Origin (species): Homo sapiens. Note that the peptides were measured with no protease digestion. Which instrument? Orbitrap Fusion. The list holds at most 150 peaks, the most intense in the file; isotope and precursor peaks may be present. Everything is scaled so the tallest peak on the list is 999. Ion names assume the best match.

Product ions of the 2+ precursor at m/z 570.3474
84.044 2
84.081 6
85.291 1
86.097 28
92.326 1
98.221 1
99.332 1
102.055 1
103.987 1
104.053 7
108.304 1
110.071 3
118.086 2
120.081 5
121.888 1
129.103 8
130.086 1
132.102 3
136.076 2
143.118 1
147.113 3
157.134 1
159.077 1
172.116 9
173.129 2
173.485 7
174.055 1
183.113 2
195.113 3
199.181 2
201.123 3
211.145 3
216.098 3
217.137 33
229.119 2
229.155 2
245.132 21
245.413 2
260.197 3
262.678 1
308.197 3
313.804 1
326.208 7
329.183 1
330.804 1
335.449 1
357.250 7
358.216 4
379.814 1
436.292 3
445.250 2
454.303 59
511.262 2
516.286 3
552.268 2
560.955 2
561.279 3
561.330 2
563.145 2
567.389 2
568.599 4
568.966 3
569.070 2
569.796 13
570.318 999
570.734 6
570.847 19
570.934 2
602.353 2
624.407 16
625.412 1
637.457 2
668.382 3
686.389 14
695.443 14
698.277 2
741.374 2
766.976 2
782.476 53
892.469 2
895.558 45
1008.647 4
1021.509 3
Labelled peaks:
m/z 147.113: y1
m/z 260.197: y2
m/z 357.250: y3
m/z 454.303: y4
m/z 567.389: y5
m/z 624.407: y6
m/z 695.443: y7
m/z 782.476: y8
m/z 895.558: y9
m/z 1008.647: y10
m/z 245.132: b2
m/z 358.216: b3
m/z 445.250: b4
m/z 516.286: b5
m/z 686.389: b7
m/z 129.103: y1-H2O
m/z 130.086: y1-NH3
m/z 436.292: y4-H2O
m/z 668.382: b7-H2O
m/z 217.137: a2
m/z 159.077: int(SA)
m/z 173.129: int(IS-CO)
m/z 183.113: int(IS-H2O)
m/z 195.113: int(PP)
m/z 201.123: int(IS)
m/z 211.145: int(LP)
m/z 216.098: int(SAG)
m/z 308.197: int(LPP)
m/z 329.183: int(ISAG)
m/z 84.081: K-NH3 immonium
m/z 86.097: L/I immonium
m/z 104.053: M immonium
m/z 625.412: y6 iso1
Top hit: MLISAGLPPLK
P(correct): 0.99
Also possible: none found
Modified residues: none; Formula: C53H94N12O13S; Precursor mass error: +1.6 ppm; Bond coverage: 10 of 10; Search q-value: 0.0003; Species: Homo sapiens; Order not shown by the fragments: none